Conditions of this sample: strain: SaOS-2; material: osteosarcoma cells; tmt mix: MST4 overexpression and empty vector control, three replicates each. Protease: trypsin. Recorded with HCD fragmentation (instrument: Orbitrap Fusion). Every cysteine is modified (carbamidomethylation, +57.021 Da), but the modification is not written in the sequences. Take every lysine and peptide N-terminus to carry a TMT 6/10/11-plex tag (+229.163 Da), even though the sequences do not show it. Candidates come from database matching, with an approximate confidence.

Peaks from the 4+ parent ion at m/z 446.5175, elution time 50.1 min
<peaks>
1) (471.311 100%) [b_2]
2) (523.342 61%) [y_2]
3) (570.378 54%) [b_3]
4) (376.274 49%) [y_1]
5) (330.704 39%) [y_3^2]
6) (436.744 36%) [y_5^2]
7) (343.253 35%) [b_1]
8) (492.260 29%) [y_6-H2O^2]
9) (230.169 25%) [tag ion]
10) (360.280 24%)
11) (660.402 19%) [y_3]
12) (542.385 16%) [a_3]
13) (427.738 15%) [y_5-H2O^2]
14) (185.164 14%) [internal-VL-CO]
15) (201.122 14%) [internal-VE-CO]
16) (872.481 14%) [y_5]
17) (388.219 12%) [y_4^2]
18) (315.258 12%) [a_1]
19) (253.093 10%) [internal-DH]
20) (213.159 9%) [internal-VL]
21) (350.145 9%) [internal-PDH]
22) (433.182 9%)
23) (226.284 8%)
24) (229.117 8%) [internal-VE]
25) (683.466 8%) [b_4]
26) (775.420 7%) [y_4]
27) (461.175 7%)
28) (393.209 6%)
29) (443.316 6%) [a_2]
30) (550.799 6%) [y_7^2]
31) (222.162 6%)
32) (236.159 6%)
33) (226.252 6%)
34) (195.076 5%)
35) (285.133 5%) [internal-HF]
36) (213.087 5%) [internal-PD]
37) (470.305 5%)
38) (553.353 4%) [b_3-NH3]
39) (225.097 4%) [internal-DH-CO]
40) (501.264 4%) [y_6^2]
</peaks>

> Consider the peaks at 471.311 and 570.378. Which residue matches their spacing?
A difference of 99.067 is observed; it matches valine (V), residue mass 99.068.

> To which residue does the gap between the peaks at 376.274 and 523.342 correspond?
Difference 147.068, in line with phenylalanine (F) (residue mass 147.068).

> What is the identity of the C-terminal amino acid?
The residue is lysine (K).

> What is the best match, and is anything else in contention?
IQVLVEPDHFK
Probability correct: 0.99
Lower-ranked matches: n/a

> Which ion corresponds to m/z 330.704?
The ion y_3^2 gives the peak at m/z 330.704; it corresponds to the last 3 residues (HFK), charge 2+.

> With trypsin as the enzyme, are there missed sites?
It has none.